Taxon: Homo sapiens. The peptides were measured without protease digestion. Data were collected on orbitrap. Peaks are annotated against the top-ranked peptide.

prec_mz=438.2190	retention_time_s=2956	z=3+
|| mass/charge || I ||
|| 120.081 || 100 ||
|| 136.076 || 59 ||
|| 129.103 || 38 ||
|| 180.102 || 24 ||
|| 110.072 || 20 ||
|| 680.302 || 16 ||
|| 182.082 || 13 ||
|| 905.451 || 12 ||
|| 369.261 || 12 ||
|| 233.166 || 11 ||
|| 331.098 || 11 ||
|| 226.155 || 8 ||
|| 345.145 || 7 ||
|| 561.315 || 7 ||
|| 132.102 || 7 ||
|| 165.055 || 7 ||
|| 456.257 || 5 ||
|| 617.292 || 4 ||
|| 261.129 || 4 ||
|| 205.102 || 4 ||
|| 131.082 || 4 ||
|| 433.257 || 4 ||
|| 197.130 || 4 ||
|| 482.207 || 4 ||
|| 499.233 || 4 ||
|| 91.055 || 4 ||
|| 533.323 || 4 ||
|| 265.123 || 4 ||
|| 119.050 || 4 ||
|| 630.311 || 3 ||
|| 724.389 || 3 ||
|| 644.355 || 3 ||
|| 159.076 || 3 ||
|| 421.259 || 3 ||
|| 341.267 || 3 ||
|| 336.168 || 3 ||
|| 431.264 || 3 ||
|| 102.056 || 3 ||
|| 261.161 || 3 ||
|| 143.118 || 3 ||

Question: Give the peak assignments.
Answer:
182.082,y_1
345.145,y_2
482.207,y_3
680.302,y_5
905.451,y_7
261.161,b_2
233.166,a_2
226.155,int(PK)
261.129,int(LM(ox))
336.168,int(PTH)
499.233,int(PTHY)
561.315,int(PKPTH)
110.072,Imm-H
120.081,Imm-F
136.076,Imm-Y

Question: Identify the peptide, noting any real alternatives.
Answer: FLM(ox)PKPTHYY, 0.99

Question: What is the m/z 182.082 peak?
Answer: m/z 182.082 is assigned as y_1, that is, the last residue (Y), charge 1+.